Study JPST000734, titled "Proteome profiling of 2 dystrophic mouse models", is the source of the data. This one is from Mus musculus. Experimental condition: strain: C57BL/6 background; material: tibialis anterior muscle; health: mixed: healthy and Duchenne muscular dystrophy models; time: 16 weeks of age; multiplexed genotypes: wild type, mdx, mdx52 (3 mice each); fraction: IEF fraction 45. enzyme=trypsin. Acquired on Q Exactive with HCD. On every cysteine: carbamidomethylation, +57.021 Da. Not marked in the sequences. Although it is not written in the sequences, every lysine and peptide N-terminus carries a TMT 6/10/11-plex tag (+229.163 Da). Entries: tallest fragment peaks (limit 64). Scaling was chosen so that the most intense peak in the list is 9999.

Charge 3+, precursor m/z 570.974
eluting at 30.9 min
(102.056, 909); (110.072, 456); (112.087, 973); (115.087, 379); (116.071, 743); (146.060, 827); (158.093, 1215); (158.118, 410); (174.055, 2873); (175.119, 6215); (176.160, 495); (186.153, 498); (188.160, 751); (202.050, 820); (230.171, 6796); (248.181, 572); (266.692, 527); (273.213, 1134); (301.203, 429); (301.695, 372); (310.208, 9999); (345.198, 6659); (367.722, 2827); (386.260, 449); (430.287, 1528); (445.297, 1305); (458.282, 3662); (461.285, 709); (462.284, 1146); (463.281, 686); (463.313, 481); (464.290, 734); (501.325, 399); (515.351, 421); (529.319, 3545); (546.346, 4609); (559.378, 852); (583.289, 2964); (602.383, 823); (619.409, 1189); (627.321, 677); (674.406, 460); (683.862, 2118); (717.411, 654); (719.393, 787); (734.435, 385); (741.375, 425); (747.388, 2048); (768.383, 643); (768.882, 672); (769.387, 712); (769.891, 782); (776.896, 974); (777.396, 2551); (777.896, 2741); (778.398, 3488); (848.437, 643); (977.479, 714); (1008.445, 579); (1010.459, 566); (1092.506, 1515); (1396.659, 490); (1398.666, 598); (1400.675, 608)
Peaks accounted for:
  175.12 y1
  266.69 y2 2+
  619.41 y3
  310.21 y3 2+
  734.44 y4
  367.72 y4 2+
  627.32 y8 2+
  683.86 y9 2+
  345.20 b1
  458.28 b2
  529.32 b3
  747.39 b4
  848.44 b5
  977.48 b6
  1092.51 b7
  158.09 y1-NH3
  515.35 y2-NH3
  602.38 y3-NH3
  301.20 y3-H2O 2+
  301.70 y3-NH3 2+
  717.41 y4-NH3
  583.29 y7-NH3 2+
  430.29 a2
  501.33 a3
  719.39 a4
  445.30 int. SK
  102.06 immonium E
  112.09 immonium R-NH3
  230.17 intact tag
Possible sequences:
* DIAW[Dioxidation]TEDSKR 90%
Molecular formula: C68[13C]8H121N17[15N]2O25 | Share of listed intensity explained: 63% | Protein: WD repeat-containing protein 1 (Wdr1, O88342) | Protein's organism: Mus musculus